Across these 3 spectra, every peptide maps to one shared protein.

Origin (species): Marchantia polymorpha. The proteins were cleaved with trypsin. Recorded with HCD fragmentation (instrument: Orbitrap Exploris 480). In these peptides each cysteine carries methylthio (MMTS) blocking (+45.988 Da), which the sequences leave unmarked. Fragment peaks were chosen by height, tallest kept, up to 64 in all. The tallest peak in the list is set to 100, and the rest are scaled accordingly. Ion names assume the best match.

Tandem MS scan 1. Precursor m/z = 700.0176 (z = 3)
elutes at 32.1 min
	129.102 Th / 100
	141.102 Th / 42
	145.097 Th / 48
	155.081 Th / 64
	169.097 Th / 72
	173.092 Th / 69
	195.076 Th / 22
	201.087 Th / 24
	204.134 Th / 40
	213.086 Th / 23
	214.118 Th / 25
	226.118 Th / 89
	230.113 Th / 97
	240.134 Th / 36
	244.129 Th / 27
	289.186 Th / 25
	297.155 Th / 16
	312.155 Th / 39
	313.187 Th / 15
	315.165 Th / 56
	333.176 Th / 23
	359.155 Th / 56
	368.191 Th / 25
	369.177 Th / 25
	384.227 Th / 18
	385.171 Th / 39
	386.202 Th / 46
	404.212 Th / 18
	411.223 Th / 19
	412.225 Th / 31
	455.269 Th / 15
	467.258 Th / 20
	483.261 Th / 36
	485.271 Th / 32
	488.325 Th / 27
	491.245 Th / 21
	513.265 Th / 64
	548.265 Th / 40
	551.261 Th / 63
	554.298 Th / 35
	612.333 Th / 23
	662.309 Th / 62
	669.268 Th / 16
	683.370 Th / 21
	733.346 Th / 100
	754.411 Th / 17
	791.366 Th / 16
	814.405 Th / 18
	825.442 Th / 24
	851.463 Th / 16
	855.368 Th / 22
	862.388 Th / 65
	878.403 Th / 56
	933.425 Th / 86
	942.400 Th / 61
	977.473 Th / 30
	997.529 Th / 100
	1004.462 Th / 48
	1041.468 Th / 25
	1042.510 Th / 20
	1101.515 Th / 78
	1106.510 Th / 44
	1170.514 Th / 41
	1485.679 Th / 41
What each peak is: b11 at 997.529, y8 at 733.346, y1-H2O at 129.102, b3-H2O at 226.118, y10 at 933.425, y12 at 1101.515, internal PA at 169.097, b2 at 173.092, y9 at 862.388, b2-H2O at 155.081, y12++ at 551.261, y7 at 662.309, b4 at 315.165, a2 at 145.097, y11 at 1004.462, b5 at 386.202, internal PA-CO at 141.102, y16 at 1485.679, y2 at 204.134, y6 at 548.265, internal PSAE at 385.171, internal PAA at 240.134, b6 at 485.271, b3 at 244.129, internal AEPA at 369.177, internal AAA at 214.118, b5-H2O at 368.191, internal AE at 201.087, y3 at 333.176, y5 at 491.245, b6-H2O at 467.258, y4 at 404.212, b4-H2O at 297.155, b10-NH3 at 851.463, internal KPS at 313.187
Candidates:
1) ATAAAVKPSAEPAAEANGSAEGK - confident

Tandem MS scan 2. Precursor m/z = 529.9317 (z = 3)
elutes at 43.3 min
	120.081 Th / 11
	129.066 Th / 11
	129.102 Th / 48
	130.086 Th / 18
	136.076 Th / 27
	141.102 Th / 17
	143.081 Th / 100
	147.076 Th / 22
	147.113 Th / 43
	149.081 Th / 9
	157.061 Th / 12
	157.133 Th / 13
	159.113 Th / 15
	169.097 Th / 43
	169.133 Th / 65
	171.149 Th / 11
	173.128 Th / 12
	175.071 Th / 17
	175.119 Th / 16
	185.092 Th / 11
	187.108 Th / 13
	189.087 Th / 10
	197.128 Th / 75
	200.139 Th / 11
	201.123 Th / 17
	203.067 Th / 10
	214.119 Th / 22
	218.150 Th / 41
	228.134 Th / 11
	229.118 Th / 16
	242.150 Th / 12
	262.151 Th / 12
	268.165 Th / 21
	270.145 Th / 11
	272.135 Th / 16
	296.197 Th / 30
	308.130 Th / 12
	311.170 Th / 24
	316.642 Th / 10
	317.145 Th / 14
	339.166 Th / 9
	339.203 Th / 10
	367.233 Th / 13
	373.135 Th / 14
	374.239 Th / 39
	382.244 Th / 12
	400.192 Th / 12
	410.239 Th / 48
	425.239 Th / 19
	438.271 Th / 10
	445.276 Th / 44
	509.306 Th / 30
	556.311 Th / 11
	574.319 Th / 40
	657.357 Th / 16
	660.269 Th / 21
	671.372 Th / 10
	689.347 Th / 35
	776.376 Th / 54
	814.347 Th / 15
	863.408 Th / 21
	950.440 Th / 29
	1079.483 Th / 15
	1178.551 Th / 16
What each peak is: b2 at 143.081, internal PV at 197.128, internal PV-CO at 169.133, y8 at 776.376, y1-H2O at 129.102, b5 at 410.239, y5 at 445.276, y1 at 147.113, internal AP at 169.097, y2 at 218.150, y6 at 574.319, y4 at 374.239, y7 at 689.347, internal PVV at 296.197, b6 at 509.306, y10 at 950.440, b4 at 311.170, b3 at 214.119, internal SS-CO at 147.076, internal APV at 268.165, y9 at 863.408, internal PVVE at 425.239, y1-NH3 at 130.086, internal SS at 175.071, y2-NH3 at 201.123, internal AP-CO at 141.102, internal VE at 229.118, y12 at 1178.551, y3++ at 159.113, y11 at 1079.483, internal DEAG at 373.135, internal APVV at 367.233, internal SS-H2O at 157.061, a5 at 382.244, y2-H2O at 200.139, internal AG at 129.066, y6-H2O at 556.311, internal AGV at 228.134, internal AAPV at 339.203, internal SD at 203.067
Candidates:
1) AAAPVVESSSDEAGVAK - confident

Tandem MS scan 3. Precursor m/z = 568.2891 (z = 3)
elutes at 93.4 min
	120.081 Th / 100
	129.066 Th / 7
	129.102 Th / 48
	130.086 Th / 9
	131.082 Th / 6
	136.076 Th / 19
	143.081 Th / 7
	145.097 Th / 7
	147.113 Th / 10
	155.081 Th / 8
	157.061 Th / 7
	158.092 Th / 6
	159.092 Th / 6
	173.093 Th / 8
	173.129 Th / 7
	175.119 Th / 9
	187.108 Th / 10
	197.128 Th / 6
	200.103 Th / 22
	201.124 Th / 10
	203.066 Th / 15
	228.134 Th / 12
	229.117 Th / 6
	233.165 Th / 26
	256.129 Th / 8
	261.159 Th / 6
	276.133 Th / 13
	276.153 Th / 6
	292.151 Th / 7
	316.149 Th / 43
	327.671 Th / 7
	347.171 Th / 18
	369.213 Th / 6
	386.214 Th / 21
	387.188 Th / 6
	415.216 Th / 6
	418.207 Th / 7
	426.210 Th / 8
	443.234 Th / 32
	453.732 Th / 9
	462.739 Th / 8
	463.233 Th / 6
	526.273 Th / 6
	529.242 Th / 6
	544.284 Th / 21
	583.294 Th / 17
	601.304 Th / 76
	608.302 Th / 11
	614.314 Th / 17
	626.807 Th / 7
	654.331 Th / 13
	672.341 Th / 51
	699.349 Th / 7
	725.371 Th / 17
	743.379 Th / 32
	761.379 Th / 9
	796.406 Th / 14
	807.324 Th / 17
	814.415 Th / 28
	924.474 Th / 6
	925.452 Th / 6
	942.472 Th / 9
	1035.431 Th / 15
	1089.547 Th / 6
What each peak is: imm F at 120.081, y7 at 601.304, y8 at 672.341, b3 at 316.149, y5 at 443.234, y9 at 743.379, y10 at 814.415, internal QA at 200.103, y6 at 544.284, y4 at 386.214, internal QAF at 347.171, y7-H2O at 583.294, b6 at 614.314, y9-H2O at 725.371, b2 at 203.066, y10-H2O at 796.406, y8-H2O at 654.331, internal FQ at 276.133, internal VQ at 228.134, internal DL-CO at 201.124, y1 at 175.119, b7 at 761.379, y11 at 942.472, y11-H2O++ at 462.739, y5-NH3 at 426.210, internal GP at 155.081, internal TGP at 256.129, y7-H2O++ at 292.151, internal AFQA at 418.207, internal AG at 129.066, y8-H2O++ at 327.671, internal AA at 143.081, y1-NH3 at 158.092, y12 at 1089.547, b4 at 415.216, y6-H2O at 526.273, y11-NH3 at 925.452, internal DL at 229.117
Candidates:
1) SDLVQAFQAAAGTGPGGR - confident

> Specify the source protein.
Clu domain-containing protein (Mp_6g08800, A0AAF6BQ08).

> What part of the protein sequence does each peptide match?
AAAPVVESSSDEAGVAK (58-74), SDLVQAFQAAAGTGPGGR (1330-1347), ATAAAVKPSAEPAAEANGSAEGK (1447-1469).

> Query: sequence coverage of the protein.
The protein has 1500 residues and they cover 58 of them (4%).